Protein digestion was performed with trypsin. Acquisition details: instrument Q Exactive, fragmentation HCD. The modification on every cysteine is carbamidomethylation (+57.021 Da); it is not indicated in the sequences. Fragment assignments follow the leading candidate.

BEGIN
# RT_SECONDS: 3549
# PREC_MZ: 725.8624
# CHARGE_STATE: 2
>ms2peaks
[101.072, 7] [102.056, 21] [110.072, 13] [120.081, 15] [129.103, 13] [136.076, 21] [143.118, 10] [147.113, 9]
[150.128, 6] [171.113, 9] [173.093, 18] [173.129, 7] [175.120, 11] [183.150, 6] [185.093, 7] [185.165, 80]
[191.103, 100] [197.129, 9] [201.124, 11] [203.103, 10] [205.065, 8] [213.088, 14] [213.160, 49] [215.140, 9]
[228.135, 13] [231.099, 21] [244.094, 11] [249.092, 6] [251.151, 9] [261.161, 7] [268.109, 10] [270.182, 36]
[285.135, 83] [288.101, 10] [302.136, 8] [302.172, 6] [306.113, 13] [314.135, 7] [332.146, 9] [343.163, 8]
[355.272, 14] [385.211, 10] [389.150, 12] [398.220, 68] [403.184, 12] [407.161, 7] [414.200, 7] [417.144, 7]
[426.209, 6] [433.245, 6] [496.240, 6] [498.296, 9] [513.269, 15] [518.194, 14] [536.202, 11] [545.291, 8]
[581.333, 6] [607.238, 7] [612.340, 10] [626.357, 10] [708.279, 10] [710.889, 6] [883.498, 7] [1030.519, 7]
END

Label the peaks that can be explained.
191.103 → y2
213.160 → b2
270.182 → b3
498.296 → b5
626.357 → b6
883.498 → b9
1030.519 → b10
173.093 → y2-H2O
302.136 → y3-H2O
403.184 → y4-H2O
607.238 → y6-H2O
708.279 → y7-H2O
185.165 → a2
288.101 → TGM(+15.99)-H2O internal
306.113 → TGM(+15.99) internal
314.135 → TET-H2O internal
332.146 → TET internal
343.163 → DQV internal
385.211 → VGLD internal
407.161 → TGM(+15.99)T internal
414.200 → GLDQ internal
101.072 → imm(Q)
102.056 → imm(E)

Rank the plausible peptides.
IVGLDQVTGM(+15.99)TETA, probability 0.99

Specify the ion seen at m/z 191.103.
Assignment for m/z 191.103: y2, i.e. the last 2 residues (TA), charge 1+.

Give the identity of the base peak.
The ion y2 gives the peak at m/z 191.103; it corresponds to the last 2 residues (TA), charge 1+.

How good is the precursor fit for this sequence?
Calculated m/z: 725.8583; error: +5.6 ppm.

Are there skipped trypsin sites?
There are none.